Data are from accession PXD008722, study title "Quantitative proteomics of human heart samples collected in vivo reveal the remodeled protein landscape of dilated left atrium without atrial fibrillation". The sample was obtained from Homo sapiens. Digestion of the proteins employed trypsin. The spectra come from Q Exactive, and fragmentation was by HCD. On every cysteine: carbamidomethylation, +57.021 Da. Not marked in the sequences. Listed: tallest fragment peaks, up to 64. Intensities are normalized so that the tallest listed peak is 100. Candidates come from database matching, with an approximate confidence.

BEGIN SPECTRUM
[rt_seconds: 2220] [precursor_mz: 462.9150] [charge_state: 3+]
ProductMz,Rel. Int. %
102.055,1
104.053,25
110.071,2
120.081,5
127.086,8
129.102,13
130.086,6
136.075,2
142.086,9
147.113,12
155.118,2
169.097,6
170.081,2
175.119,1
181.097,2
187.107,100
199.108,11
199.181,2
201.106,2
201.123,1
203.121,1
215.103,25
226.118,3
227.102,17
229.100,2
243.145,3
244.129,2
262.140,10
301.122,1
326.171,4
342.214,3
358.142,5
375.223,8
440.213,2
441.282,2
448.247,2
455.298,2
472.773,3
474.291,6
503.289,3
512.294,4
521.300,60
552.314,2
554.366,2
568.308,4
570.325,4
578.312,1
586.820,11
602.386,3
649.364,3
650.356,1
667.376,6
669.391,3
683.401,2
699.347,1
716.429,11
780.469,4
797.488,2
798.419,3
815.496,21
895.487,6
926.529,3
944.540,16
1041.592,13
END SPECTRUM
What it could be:
* DVMPEVNKVLDK (0.99)
PTMs: none
Theoretical neutral mass: 1385.7225 Da
Matched intensity: 83%
Backbone bonds with an ion: 10 of 11
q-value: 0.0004
Source protein: Glucose-6-phosphate isomerase (GPI, P06744)
Location: 117-128
Taxon: Homo sapiens
Neutral mass: 1385.723 Da
Order not fixed by the main ion series: D1-V2
Annotated peaks: 147.113 (y1); 262.140 (y2); 375.223 (y3); 474.291 (y4); 602.386 (y5); 716.429 (y6); 815.496 (y7); 944.540 (y8); 472.773 (y8^2); 1041.592 (y9); 521.300 (y9^2); 586.820 (y10^2); 215.103 (b2); 129.102 (y1-H2O); 130.086 (y1-NH3); 244.129 (y2-H2O); 797.488 (y7-H2O); 926.529 (y8-H2O); 512.294 (y9-H2O^2); 578.312 (y10-NH3^2); 187.107 (a2); 199.108 (int(PE-CO)); 201.106 (int(MP-CO)); 227.102 (int(PE)); 229.100 (int(MP)); 243.145 (int(NK)); 326.171 (int(PEV)); 342.214 (int(VNK)); 358.142 (int(MPE)); 440.213 (int(PEVN)); 441.282 (int(VNKV)); 455.298 (int(NKVL)); 568.308 (int(PEVNK)); 667.376 (int(PEVNKV)); 102.055 (immonium E); 104.053 (immonium M)